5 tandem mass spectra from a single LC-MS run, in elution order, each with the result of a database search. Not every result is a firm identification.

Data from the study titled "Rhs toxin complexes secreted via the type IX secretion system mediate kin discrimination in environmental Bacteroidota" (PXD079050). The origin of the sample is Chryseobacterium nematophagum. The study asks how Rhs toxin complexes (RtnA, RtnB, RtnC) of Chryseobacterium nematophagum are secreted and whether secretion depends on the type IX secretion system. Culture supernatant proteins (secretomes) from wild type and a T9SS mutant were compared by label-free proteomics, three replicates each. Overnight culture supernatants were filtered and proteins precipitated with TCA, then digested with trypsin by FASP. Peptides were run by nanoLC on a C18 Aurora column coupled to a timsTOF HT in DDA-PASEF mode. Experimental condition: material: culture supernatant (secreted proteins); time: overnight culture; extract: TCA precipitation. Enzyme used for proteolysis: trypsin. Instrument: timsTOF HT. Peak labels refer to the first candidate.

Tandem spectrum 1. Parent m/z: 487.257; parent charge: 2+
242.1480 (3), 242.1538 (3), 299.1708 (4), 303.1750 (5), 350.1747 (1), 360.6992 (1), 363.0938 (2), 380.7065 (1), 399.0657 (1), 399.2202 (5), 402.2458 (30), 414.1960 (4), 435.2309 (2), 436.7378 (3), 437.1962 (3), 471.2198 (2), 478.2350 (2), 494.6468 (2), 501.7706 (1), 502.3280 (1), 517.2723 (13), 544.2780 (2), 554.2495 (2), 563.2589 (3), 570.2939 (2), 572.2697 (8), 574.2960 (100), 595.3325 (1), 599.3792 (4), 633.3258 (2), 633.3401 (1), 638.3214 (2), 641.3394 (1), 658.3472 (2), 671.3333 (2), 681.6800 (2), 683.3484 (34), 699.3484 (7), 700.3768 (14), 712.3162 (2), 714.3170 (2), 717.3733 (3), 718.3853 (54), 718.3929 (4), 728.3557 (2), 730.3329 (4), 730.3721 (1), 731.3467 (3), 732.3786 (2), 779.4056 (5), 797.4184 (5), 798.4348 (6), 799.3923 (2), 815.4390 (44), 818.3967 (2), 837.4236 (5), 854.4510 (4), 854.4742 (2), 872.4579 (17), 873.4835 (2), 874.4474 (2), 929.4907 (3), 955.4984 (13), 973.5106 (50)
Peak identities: no assignments
Rank 1: unknown

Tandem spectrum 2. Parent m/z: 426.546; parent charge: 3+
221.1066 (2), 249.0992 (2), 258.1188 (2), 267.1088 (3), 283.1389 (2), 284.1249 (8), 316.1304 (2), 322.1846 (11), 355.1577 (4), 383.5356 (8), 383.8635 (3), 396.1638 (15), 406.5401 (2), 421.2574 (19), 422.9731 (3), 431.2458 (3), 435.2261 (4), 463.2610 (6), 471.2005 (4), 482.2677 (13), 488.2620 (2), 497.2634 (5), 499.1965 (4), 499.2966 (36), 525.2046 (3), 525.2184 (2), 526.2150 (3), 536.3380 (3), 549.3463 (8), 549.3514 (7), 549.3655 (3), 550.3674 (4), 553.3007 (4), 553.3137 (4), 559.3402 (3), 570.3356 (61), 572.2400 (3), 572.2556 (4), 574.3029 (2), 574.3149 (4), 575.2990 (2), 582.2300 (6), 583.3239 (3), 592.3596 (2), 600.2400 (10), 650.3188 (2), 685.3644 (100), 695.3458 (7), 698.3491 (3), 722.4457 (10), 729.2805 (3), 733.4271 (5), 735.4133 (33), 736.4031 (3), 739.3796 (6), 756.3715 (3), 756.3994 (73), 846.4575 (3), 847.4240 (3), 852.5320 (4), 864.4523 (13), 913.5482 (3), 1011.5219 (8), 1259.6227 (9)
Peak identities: no assignments
Rank 1: no reliable match

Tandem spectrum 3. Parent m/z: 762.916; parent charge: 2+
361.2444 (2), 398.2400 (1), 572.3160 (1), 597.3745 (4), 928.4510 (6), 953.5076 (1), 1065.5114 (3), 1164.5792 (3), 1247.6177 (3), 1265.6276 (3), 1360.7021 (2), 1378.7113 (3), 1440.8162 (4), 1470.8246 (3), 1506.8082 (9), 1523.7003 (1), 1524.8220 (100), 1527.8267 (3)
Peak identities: no assignments
Rank 1: no confident match

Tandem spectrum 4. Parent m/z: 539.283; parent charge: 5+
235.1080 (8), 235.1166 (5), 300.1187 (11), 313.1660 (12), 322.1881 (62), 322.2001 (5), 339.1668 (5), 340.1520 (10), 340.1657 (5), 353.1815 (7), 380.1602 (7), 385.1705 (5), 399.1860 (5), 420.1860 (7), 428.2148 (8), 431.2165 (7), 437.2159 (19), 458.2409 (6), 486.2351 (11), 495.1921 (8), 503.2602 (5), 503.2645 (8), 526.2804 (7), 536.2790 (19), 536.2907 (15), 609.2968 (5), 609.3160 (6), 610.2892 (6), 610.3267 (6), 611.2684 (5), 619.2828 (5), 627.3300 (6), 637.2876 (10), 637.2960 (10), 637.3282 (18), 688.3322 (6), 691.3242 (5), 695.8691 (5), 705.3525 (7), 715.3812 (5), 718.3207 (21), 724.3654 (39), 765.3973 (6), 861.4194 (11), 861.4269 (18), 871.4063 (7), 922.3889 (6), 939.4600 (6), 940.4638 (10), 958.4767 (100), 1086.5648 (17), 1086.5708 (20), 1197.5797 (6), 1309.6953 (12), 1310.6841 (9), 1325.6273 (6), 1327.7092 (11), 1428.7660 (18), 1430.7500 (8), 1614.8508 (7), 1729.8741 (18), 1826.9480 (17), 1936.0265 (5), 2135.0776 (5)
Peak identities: no assignments
Rank 1: no reliable match

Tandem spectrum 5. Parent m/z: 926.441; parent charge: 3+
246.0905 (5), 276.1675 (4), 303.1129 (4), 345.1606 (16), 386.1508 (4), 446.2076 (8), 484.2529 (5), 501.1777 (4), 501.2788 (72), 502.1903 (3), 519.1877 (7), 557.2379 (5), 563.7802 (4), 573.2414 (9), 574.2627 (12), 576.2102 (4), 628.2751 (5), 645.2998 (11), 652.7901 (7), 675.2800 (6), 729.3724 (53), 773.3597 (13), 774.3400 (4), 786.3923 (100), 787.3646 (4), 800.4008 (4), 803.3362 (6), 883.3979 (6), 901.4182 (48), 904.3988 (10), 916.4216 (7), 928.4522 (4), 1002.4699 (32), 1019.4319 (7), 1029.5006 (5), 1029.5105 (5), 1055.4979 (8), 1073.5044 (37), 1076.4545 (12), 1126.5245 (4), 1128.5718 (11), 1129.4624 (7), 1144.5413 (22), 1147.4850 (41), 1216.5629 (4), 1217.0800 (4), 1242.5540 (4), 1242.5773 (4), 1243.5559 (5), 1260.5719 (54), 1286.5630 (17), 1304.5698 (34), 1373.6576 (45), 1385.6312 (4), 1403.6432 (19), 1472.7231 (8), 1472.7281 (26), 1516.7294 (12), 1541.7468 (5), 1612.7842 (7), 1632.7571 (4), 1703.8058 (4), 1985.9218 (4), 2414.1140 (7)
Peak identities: no assignments
Rank 1: none found
Part of the spectrum fits: NMVTGAAQMDGAILVC[+57.0215]AATDGPMPQTR, charge 3, m/z 926.10; its peaks: b(2) 246.0905, y(2) 276.1675, b(3) 345.1606, b(4) 446.2076, y(4) 501.2788, b(6) 574.2627, b(7) 645.2998, y(6) 729.3724, b(8) 773.3597, y(7) 786.3923, y(8) 901.4182, b(9) 904.3988, y(9) 1002.4699, b(10) 1019.4319, y(10) 1073.5044, b(11) 1076.4545, y(11) 1144.5413, b(12) 1147.4850, b(13) 1260.5719, y(12) 1304.5698, b(14) 1373.6576, y(13) 1403.6432, b(15) 1472.7231, y(14) 1516.7294, b(16) 1632.7571